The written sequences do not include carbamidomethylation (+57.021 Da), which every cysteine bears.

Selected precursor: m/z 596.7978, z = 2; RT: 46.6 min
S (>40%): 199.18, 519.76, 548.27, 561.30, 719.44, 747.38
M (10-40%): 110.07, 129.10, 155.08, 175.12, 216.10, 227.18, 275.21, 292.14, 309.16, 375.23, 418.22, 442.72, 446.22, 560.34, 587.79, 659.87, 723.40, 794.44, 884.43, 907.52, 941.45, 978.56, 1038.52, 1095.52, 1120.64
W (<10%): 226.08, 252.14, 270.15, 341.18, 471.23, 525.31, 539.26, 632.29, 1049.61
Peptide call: PGPGHWGELSR
Match confidence: 99%
Chemical formula: C53H77N17O15
Intensity explained: 66%
Organism: Homo sapiens
Neutral mass: 1191.581 Da
Fragment annotation: y6 (747.38) | y9^2 (519.76) | y10^2 (548.27) | y5 (561.30) | y7^2 (442.72) | y7 (884.43) | y8 (941.45) | b5 (446.22) | y3 (375.23) | imm H (110.07) | y10 (1095.52) | b2 (155.08) | a5 (418.22) | parent-H2O^2 (587.79) | y1 (175.12) | b4 (309.16) | internal PGH (292.14) | y9 (1038.52) | y8^2 (471.23) | b6 (632.29) | y10-H2O^2 (539.26) | b3 (252.14)

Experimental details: The sample was sourced from Homo sapiens. The fragmentation method was HCD.